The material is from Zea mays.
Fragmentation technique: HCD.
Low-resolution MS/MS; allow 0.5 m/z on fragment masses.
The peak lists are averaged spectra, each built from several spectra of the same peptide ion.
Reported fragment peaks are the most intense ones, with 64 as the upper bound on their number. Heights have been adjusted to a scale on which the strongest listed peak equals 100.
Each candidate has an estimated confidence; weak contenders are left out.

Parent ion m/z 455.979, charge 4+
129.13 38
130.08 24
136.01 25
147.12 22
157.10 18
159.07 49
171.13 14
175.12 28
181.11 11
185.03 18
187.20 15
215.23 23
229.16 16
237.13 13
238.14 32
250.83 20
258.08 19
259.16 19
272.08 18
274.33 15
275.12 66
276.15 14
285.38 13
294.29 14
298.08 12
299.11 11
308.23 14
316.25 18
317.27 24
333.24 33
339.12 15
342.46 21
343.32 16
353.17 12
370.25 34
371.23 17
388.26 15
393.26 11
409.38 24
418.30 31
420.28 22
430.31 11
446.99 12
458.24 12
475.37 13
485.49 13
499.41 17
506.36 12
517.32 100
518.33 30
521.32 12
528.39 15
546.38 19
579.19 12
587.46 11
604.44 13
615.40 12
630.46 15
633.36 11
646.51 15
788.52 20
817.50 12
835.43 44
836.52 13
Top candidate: HHLSASSDPTGTLPSWK
How sure: firm
Alternative assignments: none in contention
Mods: none | Elemental formula: C80H121N23O26 | Cleavages seen: 11 of 16 | Residues the ladder does not order: A5-S6, S7-D8, P9-T10, G11-T12
Marked peaks: y1 at 147.12 | y2 at 333.24 | y3 at 420.28 | y4 at 517.32 | y5 at 630.46 | y7 at 788.52 | b2 at 275.12 | b3 at 388.26 | b4 at 475.37 | b4^2 at 238.14 | b6 at 633.36 | b6^2 at 317.27 | b8 at 835.43 | b8^2 at 418.30 | y1-18 at 129.13 | b3-18 at 370.25 | imm W at 159.07 | y4+i at 518.33 | b8+i at 836.52